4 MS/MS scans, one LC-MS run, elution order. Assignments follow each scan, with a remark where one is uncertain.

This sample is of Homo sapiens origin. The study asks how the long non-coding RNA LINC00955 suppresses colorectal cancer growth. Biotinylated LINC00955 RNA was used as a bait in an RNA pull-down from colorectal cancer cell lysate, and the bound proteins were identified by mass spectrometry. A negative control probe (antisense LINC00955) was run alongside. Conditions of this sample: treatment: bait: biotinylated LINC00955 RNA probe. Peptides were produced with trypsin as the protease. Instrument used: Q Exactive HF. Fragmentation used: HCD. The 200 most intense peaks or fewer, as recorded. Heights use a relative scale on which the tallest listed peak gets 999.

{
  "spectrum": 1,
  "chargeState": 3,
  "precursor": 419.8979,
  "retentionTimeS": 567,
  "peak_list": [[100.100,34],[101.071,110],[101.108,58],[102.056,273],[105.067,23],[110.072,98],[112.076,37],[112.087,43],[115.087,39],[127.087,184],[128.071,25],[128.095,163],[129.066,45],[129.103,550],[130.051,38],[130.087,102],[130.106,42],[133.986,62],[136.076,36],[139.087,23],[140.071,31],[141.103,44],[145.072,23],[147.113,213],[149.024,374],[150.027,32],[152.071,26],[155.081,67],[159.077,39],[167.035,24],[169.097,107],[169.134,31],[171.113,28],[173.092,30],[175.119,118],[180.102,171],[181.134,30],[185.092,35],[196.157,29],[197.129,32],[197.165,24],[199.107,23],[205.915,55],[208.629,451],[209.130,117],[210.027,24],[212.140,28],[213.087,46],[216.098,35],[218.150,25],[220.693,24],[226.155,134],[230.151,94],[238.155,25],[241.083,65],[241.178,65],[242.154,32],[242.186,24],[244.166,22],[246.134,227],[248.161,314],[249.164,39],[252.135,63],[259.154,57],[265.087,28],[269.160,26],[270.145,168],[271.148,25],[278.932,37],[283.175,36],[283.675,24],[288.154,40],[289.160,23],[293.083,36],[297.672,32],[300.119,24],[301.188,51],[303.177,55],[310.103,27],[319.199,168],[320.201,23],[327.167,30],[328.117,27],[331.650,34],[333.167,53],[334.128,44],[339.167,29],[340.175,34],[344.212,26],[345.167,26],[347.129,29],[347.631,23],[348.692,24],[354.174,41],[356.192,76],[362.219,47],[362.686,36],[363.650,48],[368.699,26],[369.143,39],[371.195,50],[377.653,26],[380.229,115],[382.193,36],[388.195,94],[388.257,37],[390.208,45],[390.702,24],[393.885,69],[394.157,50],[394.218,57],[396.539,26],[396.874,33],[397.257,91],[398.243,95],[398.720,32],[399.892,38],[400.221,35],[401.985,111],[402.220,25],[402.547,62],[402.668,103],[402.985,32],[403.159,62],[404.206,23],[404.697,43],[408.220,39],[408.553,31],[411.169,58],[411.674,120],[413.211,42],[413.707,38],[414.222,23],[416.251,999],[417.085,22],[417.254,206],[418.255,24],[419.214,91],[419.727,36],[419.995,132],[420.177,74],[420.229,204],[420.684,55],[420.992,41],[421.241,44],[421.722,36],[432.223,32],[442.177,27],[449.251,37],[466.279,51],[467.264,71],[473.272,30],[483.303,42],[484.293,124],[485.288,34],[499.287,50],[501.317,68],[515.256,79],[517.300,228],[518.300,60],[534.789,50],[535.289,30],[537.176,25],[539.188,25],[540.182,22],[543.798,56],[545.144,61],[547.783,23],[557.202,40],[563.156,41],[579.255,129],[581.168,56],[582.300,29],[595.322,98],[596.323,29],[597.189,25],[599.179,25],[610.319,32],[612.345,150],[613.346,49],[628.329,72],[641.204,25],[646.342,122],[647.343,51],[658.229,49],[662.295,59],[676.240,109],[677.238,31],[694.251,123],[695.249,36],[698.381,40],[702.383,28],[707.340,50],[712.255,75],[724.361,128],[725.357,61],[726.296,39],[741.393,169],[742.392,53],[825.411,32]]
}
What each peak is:
147.11: y1
248.16: y2
319.20: y3
416.25: y4
208.63: y4++
517.30: y5
259.15: y5++
646.34: y6
226.16: b2
397.26: b3
484.29: b4
612.35: b5
741.39: b6
371.20: b6++
421.72: b7++
129.10: y1-H2O
130.09: y1-NH3
230.15: y2-H2O
301.19: y3-H2O
398.24: y4-H2O
499.29: y5-H2O
628.33: y6-H2O
105.07: b2-NH3++
380.23: b3-NH3
466.28: b4-H2O
467.26: b4-NH3
595.32: b5-NH3
297.67: b5-H2O++
724.36: b6-NH3
362.69: b6-NH3++
825.41: b7-NH3
413.21: b7-NH3++
547.78: b10-NH3++
101.11: a1
414.22: parent-NH3+++
141.10: int(PA-CO)
155.08: int(AT-H2O)
169.10: int(PA)
171.11: int(TP-CO)
173.09: int(AT)
199.11: int(TP)
216.10: int(SQ)
252.14: int(TPA-H2O)
269.16: int(PK(carb))
270.15: int(TPA)
356.19: int(PK(carb)S)
101.07: imm. Q
102.06: imm. E
130.11: y1-H2O M+1
209.13: y4++ M+1
249.16: y2 M+1
271.15: int(TPA) M+1
320.20: y3 M+1
417.25: y4 M+1
418.26: y4 M+2
518.30: y5 M+1
596.32: b5-NH3 M+1
613.35: b5 M+1
647.34: y6 M+1
742.39: b6 M+1
Best hit: KPK(carb)SQETPATK (45%) or K(carb)PKSQETPATK (35%) or (carb)-KPKSQETPATK (5%)
The doubt is over which residue is modified.
Protein match: U1 small nuclear ribonucleoprotein A (SNRPA, P09012)
Protein's organism: Homo sapiens

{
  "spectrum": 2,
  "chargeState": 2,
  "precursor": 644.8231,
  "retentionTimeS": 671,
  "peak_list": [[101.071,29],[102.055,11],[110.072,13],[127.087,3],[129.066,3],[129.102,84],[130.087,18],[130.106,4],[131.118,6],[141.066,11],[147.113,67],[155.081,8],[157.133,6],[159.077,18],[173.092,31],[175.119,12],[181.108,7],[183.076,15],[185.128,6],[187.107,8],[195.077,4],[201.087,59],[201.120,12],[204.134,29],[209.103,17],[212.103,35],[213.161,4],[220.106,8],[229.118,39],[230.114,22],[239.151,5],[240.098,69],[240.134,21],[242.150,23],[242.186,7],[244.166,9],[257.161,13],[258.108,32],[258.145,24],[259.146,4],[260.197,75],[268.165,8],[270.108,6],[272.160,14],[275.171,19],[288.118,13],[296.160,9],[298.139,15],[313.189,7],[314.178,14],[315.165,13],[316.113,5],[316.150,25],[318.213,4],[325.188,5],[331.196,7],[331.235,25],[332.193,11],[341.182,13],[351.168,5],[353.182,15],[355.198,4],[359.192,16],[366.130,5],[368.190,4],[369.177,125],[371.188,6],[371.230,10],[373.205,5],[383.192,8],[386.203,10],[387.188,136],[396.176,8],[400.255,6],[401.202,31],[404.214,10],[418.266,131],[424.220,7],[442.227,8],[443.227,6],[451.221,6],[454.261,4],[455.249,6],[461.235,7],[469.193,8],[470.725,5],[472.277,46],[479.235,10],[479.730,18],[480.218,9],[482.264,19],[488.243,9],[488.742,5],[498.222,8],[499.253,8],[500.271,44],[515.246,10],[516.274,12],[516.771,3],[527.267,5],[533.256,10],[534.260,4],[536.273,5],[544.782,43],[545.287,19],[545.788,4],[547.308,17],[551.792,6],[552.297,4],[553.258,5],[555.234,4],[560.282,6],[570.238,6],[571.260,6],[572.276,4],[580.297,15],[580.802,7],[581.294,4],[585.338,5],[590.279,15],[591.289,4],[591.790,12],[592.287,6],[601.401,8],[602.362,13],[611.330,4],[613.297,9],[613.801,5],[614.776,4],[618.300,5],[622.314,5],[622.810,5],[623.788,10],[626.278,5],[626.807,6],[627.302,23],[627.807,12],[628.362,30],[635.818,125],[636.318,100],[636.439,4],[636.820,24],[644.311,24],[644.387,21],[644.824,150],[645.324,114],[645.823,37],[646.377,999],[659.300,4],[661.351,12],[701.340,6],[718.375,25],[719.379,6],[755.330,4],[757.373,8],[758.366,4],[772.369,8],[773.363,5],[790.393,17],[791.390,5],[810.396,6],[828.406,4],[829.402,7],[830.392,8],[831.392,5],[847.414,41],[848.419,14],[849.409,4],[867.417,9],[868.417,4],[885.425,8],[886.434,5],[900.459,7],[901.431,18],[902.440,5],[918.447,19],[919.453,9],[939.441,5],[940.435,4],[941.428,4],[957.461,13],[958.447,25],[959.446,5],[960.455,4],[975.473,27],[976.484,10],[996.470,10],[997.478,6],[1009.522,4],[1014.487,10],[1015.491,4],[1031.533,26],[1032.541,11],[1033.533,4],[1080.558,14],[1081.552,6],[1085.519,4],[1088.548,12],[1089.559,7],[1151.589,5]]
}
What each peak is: -
Best hit: unknown

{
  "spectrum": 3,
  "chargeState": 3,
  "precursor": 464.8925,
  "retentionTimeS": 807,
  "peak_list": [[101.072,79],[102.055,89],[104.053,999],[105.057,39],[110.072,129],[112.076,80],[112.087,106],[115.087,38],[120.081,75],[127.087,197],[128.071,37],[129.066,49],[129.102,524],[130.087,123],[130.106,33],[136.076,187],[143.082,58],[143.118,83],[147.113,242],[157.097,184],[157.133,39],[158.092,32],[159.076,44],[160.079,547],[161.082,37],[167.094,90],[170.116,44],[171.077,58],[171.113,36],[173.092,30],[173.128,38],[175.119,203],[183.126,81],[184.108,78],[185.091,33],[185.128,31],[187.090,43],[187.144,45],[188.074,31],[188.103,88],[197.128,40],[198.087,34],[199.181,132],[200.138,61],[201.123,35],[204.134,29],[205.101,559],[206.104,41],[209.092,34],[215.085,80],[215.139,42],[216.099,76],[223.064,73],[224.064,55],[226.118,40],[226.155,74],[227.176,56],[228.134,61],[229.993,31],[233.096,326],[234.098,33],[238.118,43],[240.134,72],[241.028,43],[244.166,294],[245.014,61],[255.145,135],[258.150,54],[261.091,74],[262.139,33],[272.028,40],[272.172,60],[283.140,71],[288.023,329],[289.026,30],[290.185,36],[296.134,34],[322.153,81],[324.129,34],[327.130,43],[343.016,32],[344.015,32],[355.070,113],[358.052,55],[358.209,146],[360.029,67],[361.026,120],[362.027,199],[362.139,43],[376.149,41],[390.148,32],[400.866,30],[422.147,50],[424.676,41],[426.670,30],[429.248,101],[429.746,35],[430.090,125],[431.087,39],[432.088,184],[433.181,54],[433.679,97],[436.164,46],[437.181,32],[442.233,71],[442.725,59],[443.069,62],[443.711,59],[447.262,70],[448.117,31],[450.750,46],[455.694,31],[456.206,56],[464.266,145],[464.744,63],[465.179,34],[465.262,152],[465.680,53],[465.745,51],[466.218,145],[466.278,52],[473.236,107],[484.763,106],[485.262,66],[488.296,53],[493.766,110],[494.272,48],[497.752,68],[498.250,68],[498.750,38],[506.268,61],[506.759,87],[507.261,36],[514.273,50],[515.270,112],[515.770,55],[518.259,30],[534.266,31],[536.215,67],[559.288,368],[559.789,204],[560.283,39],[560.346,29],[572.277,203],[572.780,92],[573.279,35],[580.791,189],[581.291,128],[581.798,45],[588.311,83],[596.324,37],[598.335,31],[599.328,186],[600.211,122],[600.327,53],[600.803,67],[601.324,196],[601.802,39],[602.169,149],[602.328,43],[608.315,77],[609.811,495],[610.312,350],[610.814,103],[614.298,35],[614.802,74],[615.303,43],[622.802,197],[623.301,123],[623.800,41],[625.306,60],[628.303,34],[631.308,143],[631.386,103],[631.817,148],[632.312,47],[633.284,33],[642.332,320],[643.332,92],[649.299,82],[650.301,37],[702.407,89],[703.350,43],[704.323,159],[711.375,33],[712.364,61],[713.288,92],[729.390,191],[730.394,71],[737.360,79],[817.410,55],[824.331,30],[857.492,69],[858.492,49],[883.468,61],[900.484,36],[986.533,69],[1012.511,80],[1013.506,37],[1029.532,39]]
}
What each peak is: -
Best hit: no reliable match

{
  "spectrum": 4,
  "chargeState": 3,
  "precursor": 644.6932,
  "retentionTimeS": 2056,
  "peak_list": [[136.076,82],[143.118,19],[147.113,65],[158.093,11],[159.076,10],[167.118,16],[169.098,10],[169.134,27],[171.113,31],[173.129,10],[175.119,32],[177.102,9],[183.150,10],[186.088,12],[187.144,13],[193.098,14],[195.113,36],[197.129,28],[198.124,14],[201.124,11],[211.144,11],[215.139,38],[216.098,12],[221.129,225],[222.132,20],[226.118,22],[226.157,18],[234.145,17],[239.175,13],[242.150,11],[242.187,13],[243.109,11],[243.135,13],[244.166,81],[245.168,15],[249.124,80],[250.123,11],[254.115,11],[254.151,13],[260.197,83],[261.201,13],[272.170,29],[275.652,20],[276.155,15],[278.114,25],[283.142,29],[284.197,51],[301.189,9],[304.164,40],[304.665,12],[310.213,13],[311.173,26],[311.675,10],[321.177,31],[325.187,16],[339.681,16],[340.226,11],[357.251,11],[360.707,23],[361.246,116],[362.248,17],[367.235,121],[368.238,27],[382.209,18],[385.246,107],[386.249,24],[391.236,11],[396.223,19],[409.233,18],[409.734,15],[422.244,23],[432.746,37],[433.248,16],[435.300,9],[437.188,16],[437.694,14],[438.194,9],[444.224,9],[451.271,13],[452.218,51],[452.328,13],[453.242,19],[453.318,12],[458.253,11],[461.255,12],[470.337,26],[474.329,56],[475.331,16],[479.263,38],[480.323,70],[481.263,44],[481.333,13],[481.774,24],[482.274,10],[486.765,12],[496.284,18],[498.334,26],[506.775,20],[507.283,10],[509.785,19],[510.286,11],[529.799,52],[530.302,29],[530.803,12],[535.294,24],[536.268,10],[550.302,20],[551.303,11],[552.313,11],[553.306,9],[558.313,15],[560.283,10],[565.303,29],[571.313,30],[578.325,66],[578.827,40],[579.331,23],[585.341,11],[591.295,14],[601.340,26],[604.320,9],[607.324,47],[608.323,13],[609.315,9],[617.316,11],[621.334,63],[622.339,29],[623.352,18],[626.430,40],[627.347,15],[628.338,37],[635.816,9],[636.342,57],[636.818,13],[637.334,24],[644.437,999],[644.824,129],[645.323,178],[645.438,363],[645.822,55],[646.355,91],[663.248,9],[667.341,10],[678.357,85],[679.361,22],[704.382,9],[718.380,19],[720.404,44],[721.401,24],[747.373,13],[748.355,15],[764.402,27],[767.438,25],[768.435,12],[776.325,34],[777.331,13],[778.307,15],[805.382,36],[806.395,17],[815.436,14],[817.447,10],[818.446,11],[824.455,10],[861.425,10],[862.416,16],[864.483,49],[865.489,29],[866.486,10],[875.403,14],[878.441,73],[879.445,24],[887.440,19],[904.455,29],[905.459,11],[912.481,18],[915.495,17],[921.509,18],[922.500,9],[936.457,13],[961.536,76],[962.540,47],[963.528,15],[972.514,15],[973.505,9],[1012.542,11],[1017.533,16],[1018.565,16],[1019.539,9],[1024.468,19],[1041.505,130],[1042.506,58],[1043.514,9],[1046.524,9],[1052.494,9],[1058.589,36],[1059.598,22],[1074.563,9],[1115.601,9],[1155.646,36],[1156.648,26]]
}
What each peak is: -
Best hit: unknown